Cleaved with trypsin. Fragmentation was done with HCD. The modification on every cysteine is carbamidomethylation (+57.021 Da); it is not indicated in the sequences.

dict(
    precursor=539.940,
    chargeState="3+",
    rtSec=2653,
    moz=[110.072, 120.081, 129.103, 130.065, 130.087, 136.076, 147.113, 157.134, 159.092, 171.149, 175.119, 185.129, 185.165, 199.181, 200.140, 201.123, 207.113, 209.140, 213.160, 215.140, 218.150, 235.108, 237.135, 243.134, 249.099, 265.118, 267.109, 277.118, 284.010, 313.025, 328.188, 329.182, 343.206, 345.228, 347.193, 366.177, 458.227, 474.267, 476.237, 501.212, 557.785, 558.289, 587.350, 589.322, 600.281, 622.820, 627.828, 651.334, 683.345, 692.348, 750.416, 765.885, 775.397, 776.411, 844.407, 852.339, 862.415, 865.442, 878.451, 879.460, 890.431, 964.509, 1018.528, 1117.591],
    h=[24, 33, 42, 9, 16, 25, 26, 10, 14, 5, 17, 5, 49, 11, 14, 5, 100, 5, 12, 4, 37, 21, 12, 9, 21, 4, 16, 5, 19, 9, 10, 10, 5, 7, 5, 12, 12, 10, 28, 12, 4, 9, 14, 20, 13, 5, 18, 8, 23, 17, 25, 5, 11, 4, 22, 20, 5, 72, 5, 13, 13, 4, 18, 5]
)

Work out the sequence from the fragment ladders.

With a charge of 3+, the precursor at m/z 539.940 amounts to 1616.798 Da as a neutral molecule.

y-ion ladder, read starting at the C-terminus, from H2O plus a proton (19.018):
y1 147.113: +128.095 = K
y2 218.150: +71.037 = A
y3 347.193: +129.043 = E
y4 476.237: +129.044 = E
y5 589.322: +113.085 = L/I
y6 775.397: +186.075 = W
y7 890.431: +115.034 = D
y8 1018.528: +128.097 = K
y9 1117.591: +99.063 = V
Final y -> MH+: 500.21 = an unread stretch

b series, reading in from the N-terminus, initial value a proton (1.007):
b2 235.108: +234.101 = a mass that would fit A + Y, or F + S, or H + P
b4 501.212: +266.104 = a mass that would fit E + H
b5 600.281: +99.069 = V

So far the sequence reads [gap 234.101][gap 266.104]VKDWLEEAK, with masses in place of the unread parts. L = Leu or Ile.

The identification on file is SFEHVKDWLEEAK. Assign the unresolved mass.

- SF: calculated 234.100, observed 234.101
- EH: calculated 266.102, observed 266.104
Total: 1616.783 Da calculated, 1616.798 Da from the precursor.

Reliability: 90%
Fragment ions:
mz,ion
110.072,immonium H
120.081,immonium F
129.103,y1-H2O+
130.087,y1-NH3+
147.113,y1+
159.092,immonium W
200.140,y2-H2O+
201.123,y2-NH3+
207.113,a2+
209.140,int. HV-CO
215.140,int. LE-CO
218.150,y2+
235.108,b2+
237.135,int. HV
243.134,int. LE
249.099,int. EH-H2O
267.109,int. EH
277.118,int. FE
329.182,y3-H2O+
347.193,y3+
366.177,int. EHV
458.227,y4-H2O+
476.237,y4+
501.212,b4+
589.322,y5+
600.281,b5+
627.828,y10++
683.345,y11-H2O++
692.348,y11++
765.885,y12++
775.397,y6+
890.431,y7+
1018.528,y8+
1117.591,y9+